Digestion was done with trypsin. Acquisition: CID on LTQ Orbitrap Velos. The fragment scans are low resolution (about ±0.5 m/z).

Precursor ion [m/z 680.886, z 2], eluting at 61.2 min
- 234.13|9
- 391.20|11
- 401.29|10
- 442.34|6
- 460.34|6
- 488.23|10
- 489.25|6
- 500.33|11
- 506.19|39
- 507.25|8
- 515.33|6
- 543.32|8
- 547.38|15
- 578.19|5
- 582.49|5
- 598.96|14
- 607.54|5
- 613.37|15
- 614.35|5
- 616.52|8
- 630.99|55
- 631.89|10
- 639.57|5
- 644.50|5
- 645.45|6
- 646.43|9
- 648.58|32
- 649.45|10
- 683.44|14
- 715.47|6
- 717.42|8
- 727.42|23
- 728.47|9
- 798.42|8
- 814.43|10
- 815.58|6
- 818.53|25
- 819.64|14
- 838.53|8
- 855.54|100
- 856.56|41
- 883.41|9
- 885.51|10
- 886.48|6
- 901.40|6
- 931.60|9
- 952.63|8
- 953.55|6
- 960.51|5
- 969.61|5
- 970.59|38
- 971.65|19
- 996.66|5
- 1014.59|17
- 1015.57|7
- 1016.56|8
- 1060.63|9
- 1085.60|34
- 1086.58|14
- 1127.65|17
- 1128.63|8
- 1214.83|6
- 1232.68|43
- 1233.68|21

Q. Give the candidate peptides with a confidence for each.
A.
* KGDEITAVSLISK [high, 99%]

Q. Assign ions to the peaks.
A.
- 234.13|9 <y2>
- 391.20|11 <?>
- 401.29|10 <?>
- 442.34|6 <y4-H2O>
- 460.34|6 <y4>
- 488.23|10 <?>
- 489.25|6 <?>
- 500.33|11 <?>
- 506.19|39 <?>
- 507.25|8 <?>
- 515.33|6 <a5>
- 543.32|8 <b5>
- 547.38|15 <y5>
- 578.19|5 <?>
- 582.49|5 <?>
- 598.96|14 <?>
- 607.54|5 <?>
- 613.37|15 <?>
- 614.35|5 <?>
- 616.52|8 <?>
- 630.99|55 <?>
- 631.89|10 <?>
- 639.57|5 <?>
- 644.50|5 <b6>
- 645.45|6 <?>
- 646.43|9 <y6>
- 648.58|32 <?>
- 649.45|10 <?>
- 683.44|14 <?>
- 715.47|6 <b7>
- 717.42|8 <y7>
- 727.42|23 <?>
- 728.47|9 <?>
- 798.42|8 <?>
- 814.43|10 <b8>
- 815.58|6 <b8 M+1>
- 818.53|25 <y8>
- 819.64|14 <y8 M+1>
- 838.53|8 <?>
- 855.54|100 <?>
- 856.56|41 <?>
- 883.41|9 <b9-H2O>
- 885.51|10 <?>
- 886.48|6 <?>
- 901.40|6 <b9>
- 931.60|9 <y9>
- 952.63|8 <?>
- 953.55|6 <?>
- 960.51|5 <?>
- 969.61|5 <?>
- 970.59|38 <?>
- 971.65|19 <?>
- 996.66|5 <b10-H2O>
- 1014.59|17 <b10>
- 1015.57|7 <b10 M+1>
- 1016.56|8 <?>
- 1060.63|9 <y10>
- 1085.60|34 <?>
- 1086.58|14 <?>
- 1127.65|17 <b11>
- 1128.63|8 <b11 M+1>
- 1214.83|6 <?>
- 1232.68|43 <y12>
- 1233.68|21 <y12 M+1>

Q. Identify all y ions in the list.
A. y2, y4, y5, y6, y7, y8, y9, y10 and y12.

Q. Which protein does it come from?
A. DNA topoisomerase (ATP-hydrolyzing) (gyrA, Q600B1, Mesomycoplasma hyopneumoniae), residues 833 to 845.

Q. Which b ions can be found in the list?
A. b5, b6, b7, b8, b9, b10 and b11.